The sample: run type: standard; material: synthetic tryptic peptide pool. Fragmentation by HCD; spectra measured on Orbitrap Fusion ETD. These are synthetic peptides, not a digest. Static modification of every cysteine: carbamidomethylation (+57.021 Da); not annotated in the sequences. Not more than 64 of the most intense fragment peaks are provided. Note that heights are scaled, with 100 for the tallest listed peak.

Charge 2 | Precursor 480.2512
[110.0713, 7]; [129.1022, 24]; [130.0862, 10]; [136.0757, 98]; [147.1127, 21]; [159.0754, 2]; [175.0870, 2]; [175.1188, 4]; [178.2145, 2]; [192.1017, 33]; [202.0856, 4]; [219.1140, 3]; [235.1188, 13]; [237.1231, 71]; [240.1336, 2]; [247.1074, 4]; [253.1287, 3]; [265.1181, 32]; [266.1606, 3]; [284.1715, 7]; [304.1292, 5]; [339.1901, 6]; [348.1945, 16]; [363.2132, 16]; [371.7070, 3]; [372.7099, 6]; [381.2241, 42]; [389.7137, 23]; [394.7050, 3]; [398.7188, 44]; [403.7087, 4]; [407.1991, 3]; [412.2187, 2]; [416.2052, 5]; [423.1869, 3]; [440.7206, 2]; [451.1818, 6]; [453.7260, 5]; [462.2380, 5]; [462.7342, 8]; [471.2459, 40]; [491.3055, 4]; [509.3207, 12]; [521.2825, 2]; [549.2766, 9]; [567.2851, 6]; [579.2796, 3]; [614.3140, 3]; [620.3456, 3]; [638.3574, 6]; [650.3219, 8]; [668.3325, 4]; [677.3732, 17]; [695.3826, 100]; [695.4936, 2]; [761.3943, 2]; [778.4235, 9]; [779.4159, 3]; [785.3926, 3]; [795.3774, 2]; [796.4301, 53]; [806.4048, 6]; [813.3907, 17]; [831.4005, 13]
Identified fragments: imm. H (110.0713), y1-H2O+ (129.1022), y1-NH3+ (130.0862), imm. Y (136.0757), y1+ (147.1127), int(TG) (159.0754), int(PH) (235.1188), a2+ (237.1231), b2-H2O+ (247.1074), b2+ (265.1181), y2-H2O+ (266.1606), y2+ (284.1715), b3-H2O+ (304.1292), y6-H2O++ (339.1901), y6++ (348.1945), y3-H2O+ (363.2132), y3+ (381.2241), y7-H2O++ (389.7137), y7++ (398.7188), b7++ (407.1991), int(GEKP) (412.2187), a4+ (423.1869), b4+ (451.1818), prec-H2O++ (471.2459), y4-H2O+ (491.3055), y4+ (509.3207), b5+ (579.2796), y5-H2O+ (620.3456), y5+ (638.3574), y6-H2O+ (677.3732), y6+ (695.3826), y7-H2O+ (778.4235), y7-H2O+ isotope (779.4159), a7+ (785.3926), b7-H2O+ (795.3774), y7+ (796.4301), b7+ (813.3907)
First choice: YTGEKPHK (prob. 0.99)
Share of listed intensity explained: 83% | Observed mass: 958.488 Da | Cleavage: one end was not made by the enzyme | Residues whose order the peaks leave open: none